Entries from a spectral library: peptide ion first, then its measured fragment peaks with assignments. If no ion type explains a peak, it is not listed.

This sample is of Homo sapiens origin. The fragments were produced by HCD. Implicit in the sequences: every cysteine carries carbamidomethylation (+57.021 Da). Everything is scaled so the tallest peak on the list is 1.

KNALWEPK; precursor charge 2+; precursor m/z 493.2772
129.102  0.852 (y1-H2O)
130.086  0.100 (y1-NH3)
147.113  0.143 (y1)
159.092  0.045 (immonium W)
226.119  0.139 (b2-NH3)
226.155  0.317 (y2-H2O)
243.144  0.039 (b2)
244.165  1.000 (y2)
297.154  0.055 (b3-NH3)
299.172  0.193 (internal-NAL)
316.128  0.112 (internal-WE)
355.197  0.239 (y3-H2O)
410.239  0.034 (b4-NH3)
484.764  0.103 (prec-NH3²⁺)
485.253  0.058 (internal-NALW)
500.249  0.029 (internal-ALWE)
559.289  0.128 (y4)
672.373  0.036 (y5)
725.362  0.045 (b6-NH3)
742.390  0.119 (b6)
743.412  0.214 (y6)
857.456  0.344 (y7)
Estimated probability: 99%

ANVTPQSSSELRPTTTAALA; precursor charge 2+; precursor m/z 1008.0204
185.130  0.029 (y2-H2O)
186.087  0.336 (b2)
201.123  0.095 (internal-VT)
203.139  0.055 (y2)
226.119  0.078 (internal-PQ)
256.166  0.015 (y3-H2O)
257.162  0.044 (a3)
285.155  0.335 (b3)
313.150  0.050 (internal-PQS)
315.165  0.027 (internal-NVT)
358.207  0.030 (a4)
368.192  0.072 (b4-H2O)
369.176  0.094 (b4-NH3)
386.203  0.351 (b4)
483.258  0.016 (b5)
543.274  0.020 (internal-PTTTAA)
611.319  0.016 (b6)
616.252  0.020 (internal-PQSSSE)
745.402  0.035 (y8)
785.383  0.017 (b8)
806.423  0.020 (y16-H2O²⁺)
806.917  0.031 (y16-NH3²⁺)
815.424  0.255 (y16²⁺)
865.949  0.057 (y17²⁺)
901.510  0.044 (y9)
906.963  0.030 (b18²⁺)
1014.595  0.052 (y10)
1230.665  0.055 (y12)
1270.636  0.051 (b12)
1317.698  0.112 (y13)
1404.731  0.189 (y14)
1468.726  0.019 (b14)
1532.776  0.047 (y15)
1611.844  0.035 (y16-H2O)
1612.800  0.024 (y16-NH3)
1629.841  1.000 (y16)
1730.885  0.100 (y17)
Estimated probability: 99%